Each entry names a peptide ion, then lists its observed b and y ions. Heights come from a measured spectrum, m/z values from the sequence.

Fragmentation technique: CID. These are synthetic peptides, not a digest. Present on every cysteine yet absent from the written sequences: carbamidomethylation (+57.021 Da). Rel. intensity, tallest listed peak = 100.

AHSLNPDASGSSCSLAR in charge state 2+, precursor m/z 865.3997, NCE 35
246.1561	1	y2
296.1353	4	b3
359.2401	1	y3
409.2194	3	b4
419.1978	1	y8^2
446.2722	2	y4
447.2092	1	b9^2
498.2324	1	y10^2
519.2360	1	b11^2
523.2623	26	b5
562.7520	1	b12^2
604.2722	2	y12^2
606.3028	3	y5
620.3151	1	b6
661.2937	2	y13^2
686.2833	1	b14^2
693.3348	5	y6
735.3420	11	b7
742.8254	1	b15^2
761.3517	4	y15^2
778.3439	1	b16^2
780.3669	3	y7
806.3792	6	b8
829.8812	9	y16^2
837.3883	14	y8
893.4112	5	b9
924.4203	15	y9
950.4326	2	b10
995.4575	26	y10
1037.4647	2	b11
1110.4844	4	y11
1124.4967	1	b12
1207.5372	100	y12
1284.5273	1	b13
1321.5801	27	y13
1371.5593	1	b14
1434.6642	11	y14
1484.6434	1	b15
1521.6962	25	y15
1555.6805	2	b16

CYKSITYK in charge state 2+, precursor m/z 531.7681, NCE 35
270.1178	1	b4^2
306.1736	4	y5^2
310.1761	29	y2
324.1013	22	b2
370.2211	7	y6^2
377.1836	1	b6^2
411.2238	24	y3
451.7527	20	y7^2
452.1962	20	b3
458.7153	3	b7^2
539.2283	3	b4
611.3399	77	y5
652.3123	12	b5
739.4349	100	y6
753.3600	30	b6
902.4982	8	y7
916.4233	40	b7

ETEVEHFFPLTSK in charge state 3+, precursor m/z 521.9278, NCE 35
147.1128	1	y1
168.0999	1	y3^2
231.0975	1	b2
234.1448	1	y2
273.1683	9	y5^2
335.1925	1	y3
346.7025	2	y6^2
360.1401	1	b3
363.1587	1	b6^2
420.2367	1	y7^2
436.6929	1	b7^2
448.2766	2	y4
459.2086	1	b4
488.7662	10	y8^2
510.2271	15	b8^2
545.3293	37	y5
553.2875	100	y9^2
602.8217	39	y10^2
665.8193	1	b11^2
667.3430	10	y11^2
692.3978	1	y6
709.3353	1	b12^2
717.8668	1	y12^2
725.3101	1	b6
839.4662	1	y7
872.3785	1	b7
1019.4469	1	b8